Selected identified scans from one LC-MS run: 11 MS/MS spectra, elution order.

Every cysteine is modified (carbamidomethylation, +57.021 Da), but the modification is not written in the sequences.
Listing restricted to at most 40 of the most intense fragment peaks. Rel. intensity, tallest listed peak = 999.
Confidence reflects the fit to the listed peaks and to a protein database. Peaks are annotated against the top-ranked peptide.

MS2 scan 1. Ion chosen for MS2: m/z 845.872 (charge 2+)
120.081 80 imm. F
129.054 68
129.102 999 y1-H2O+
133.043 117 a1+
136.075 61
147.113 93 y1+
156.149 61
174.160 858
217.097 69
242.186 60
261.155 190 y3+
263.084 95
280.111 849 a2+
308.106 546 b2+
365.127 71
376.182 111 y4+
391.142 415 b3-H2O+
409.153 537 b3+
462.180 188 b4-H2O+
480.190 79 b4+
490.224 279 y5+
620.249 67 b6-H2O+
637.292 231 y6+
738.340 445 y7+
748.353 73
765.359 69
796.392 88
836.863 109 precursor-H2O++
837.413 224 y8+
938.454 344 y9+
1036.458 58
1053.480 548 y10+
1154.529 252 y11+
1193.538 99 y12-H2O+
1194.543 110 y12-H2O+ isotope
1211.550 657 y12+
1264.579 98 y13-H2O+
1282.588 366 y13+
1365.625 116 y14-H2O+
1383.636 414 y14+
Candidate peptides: {"CFTAGTN(deam)TVTFNDGGK": 0.99}
Explained intensity: 84% | From protein: Agglutinin-like protein 3 (ALS3, Q59L12) | Taxon: Candida albicans | Order not fixed by the main ion series: C1-F2

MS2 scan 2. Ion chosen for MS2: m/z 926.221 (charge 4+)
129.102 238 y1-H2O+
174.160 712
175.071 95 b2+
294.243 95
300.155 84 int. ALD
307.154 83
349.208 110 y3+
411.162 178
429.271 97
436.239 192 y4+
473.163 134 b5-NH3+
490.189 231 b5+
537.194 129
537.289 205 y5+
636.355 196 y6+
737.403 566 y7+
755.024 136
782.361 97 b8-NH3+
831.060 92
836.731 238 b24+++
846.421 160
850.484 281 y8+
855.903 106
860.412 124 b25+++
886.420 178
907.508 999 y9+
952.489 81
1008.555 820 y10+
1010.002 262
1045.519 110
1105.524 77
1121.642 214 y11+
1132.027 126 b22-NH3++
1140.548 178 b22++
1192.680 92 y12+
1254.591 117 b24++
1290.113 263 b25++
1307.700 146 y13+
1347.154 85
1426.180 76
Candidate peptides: {"SSSNNPIVFALPHHM(ox)DSLTGSALDALTGITVTSTTK as its M+2 isotope": 0.85}
Explained intensity: 68% | From protein: Glucan endo-1,3-beta-D-glucosidase 1 (ENG1, Q5AIR7) | Taxon: Candida albicans | Order not fixed by the main ion series: S3-N5, P6-A22, T34-K36

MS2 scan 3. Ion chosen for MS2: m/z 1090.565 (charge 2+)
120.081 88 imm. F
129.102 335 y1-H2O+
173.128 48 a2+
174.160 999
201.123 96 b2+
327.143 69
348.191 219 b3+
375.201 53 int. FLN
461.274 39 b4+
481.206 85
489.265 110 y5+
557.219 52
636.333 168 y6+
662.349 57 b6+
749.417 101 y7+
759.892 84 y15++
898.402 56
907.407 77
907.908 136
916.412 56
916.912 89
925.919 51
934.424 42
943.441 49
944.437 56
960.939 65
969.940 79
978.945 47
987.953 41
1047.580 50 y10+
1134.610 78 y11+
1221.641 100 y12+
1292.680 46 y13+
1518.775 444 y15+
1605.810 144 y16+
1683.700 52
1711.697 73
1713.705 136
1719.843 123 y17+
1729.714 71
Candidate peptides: {"SLFLNSPEASSGQIIFGGIDK": 0.99}
Explained intensity: 50% | Cleavage: one end was not made by the enzyme | Order not fixed by the main ion series: S1-L2, P7-E8, G12-I14, G17-K21

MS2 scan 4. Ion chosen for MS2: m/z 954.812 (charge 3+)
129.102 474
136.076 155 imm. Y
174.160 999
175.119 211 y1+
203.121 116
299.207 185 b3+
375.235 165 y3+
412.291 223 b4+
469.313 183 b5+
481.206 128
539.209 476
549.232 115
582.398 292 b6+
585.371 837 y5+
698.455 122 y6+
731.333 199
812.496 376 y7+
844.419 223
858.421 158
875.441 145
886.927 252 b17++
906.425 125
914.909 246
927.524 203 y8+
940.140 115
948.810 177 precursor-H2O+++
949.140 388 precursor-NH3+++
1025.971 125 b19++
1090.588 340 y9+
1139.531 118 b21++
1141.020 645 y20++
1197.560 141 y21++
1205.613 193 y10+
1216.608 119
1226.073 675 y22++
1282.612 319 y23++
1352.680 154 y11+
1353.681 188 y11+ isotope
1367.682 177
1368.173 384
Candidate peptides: {"KGILGIGFQSGEATEFDYDNLPISLR + a sodium ion in place of a proton (+21.982 Da) (site open)": 0.90}
From protein: Secreted aspartic protease 5 (SAP5, P43094) | Taxon: Candida albicans

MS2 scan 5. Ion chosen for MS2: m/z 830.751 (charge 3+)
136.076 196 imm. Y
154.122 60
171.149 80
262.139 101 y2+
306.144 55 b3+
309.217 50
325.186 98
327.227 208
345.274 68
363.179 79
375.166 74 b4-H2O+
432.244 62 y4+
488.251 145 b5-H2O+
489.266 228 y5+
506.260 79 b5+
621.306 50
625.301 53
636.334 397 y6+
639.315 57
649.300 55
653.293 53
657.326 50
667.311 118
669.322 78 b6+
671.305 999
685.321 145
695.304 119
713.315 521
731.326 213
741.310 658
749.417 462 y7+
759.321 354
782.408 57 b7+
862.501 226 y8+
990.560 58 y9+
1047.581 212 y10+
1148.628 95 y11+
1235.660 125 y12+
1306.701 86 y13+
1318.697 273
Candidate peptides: {"AAYSLYLN(deam)SAEASTGQIIFGGIDK": 0.90}
Explained intensity: 39% | From protein: Secreted aspartic protease 5 (SAP5, P43094) | Taxon: Candida albicans | Order not fixed by the main ion series: A1-Y3, S4-L5, N8-E11, G21-I22, D23-K24

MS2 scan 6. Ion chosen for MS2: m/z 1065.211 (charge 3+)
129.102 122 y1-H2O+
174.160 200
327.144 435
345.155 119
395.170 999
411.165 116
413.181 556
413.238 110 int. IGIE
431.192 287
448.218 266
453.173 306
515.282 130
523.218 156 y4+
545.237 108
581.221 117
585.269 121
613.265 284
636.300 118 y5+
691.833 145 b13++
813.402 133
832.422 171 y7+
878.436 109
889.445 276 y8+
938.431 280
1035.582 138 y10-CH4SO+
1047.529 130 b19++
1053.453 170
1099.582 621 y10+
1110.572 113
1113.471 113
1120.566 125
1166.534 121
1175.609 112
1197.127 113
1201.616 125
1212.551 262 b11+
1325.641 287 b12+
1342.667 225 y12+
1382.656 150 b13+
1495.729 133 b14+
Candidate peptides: {"KYGGNEYSDVVIGIELLNEPLGPVLNM(ox)DK as its M+1 isotope": 0.90}
Explained intensity: 35% | From protein: Glucan 1,3-beta-glucosidase (XOG1, P29717) | Taxon: Candida albicans | Order not fixed by the main ion series: K1-V11, E15-L17, N18-E19, P20-L21, P23-V24, N26-K29

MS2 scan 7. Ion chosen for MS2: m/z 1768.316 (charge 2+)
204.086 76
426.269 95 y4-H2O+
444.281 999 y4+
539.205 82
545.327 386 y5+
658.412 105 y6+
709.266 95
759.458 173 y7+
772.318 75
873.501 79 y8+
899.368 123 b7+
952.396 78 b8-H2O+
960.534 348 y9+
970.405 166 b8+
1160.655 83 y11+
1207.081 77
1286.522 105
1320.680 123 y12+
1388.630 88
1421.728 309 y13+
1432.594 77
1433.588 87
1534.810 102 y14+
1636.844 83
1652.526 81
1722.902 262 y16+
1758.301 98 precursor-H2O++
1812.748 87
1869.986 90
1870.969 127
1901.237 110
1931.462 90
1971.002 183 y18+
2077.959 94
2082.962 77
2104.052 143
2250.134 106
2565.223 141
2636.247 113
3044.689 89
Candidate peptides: {"YATCQFQAGEEFMTFSTLTCTVSNTLTPSIK as its M+2 isotope": 0.99}
Explained intensity: 63% | From protein: Agglutinin-like protein 3 (ALS3, Q59L12) | Taxon: Candida albicans | Order not fixed by the main ion series: Y1-Q7, G9-M13, T14-F15, S16-T17, T21-V22, P28-K31

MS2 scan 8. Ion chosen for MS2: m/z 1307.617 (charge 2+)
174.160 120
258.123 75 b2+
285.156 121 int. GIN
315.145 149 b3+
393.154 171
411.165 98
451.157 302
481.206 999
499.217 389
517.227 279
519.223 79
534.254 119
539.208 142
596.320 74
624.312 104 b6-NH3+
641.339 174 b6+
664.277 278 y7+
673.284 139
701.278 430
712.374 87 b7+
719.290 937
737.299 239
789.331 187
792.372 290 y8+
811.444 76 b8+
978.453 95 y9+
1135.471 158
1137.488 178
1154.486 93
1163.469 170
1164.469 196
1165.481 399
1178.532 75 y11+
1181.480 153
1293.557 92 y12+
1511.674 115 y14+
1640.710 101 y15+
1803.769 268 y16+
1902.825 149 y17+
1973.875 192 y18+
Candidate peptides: {"AWGINVAVYEAFDEAWKPDTSGTS": 0.90}
Explained intensity: 29% | From protein: Glucan 1,3-beta-glucosidase BGL2 (BGL2, Q5AMT2) | Taxon: Candida albicans | Cleavage: one end was not made by the enzyme | Order not fixed by the main ion series: A1-W2, I4-V6, A11-F12, E14-A15, P18-S24

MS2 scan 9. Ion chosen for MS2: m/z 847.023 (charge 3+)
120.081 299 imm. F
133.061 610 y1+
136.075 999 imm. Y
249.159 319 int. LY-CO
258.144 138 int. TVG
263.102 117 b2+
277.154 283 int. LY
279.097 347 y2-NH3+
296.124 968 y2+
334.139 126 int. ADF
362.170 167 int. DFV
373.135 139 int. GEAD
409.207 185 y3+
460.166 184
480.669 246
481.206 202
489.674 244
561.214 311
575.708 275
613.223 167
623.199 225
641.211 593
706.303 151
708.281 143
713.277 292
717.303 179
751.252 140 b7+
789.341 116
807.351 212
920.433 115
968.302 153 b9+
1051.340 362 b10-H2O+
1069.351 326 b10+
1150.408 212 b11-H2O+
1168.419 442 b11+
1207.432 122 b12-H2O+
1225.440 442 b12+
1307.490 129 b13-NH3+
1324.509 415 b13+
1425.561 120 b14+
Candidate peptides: {"FN(deam)GNSDDGCTVGVTSGEADFVLYN": 0.85}
Explained intensity: 67% | From protein: Secreted beta-glucosidase SUN41 (SUN41, Q59NP5) | Taxon: Candida albicans | Order not fixed by the main ion series: F1-N2, G3-D7, G8-C9, S15-V21

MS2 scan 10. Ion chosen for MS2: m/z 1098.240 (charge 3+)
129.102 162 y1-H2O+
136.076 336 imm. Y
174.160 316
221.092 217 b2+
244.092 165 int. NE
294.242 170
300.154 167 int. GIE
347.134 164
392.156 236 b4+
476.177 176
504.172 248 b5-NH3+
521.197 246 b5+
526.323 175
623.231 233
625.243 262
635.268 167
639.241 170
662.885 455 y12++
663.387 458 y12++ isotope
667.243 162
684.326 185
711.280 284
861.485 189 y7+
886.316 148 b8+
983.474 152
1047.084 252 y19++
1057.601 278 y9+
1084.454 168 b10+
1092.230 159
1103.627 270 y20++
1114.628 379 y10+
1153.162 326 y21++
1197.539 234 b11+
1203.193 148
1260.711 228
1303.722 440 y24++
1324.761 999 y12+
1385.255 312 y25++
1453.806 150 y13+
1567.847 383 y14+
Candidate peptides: {"YGGNEYSDVVIGIELLNEPLGPVLNMDKLK as its M+3 isotope": 0.90}
Explained intensity: 70% | From protein: Glucan 1,3-beta-glucosidase (XOG1, P29717) | Taxon: Candida albicans | Order not fixed by the main ion series: Y1-G2, G3-N4, S7-D8, G12-L16, P19-L20, P22-V23, L24-K30

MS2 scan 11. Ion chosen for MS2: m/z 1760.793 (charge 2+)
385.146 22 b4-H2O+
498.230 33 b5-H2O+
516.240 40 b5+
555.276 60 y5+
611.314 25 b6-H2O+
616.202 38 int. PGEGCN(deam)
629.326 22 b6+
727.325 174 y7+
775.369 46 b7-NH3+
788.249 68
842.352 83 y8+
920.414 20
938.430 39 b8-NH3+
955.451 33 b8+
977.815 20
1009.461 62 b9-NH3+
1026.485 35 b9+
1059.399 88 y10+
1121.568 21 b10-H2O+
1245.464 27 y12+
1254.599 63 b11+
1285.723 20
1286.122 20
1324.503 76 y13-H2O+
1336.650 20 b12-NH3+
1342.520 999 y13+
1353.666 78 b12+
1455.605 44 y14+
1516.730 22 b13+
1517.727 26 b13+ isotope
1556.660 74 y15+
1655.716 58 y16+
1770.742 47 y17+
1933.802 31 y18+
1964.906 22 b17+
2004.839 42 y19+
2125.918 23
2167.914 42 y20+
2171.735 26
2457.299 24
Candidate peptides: {"NSNSLIYYALDVYAYDVTIPGEGCN(deam)GDGTSYK": 0.99}
Explained intensity: 92% | From protein: pH-regulated antigen PRA1 (PRA1, P87020) | Taxon: Candida albicans | Order not fixed by the main ion series: N1-L5, L10-D11, G21-E22, G23-C24, G26-D27, G28-K32

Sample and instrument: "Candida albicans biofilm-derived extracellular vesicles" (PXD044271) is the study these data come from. organism=Candida albicans. Sample conditions: strain: SC5314; material: biofilm-derived extracellular vesicles; medium: RPMI 1640 with HEPES; time: 48 h biofilm growth. enzyme=trypsin. Spectra were acquired on Q Exactive HF.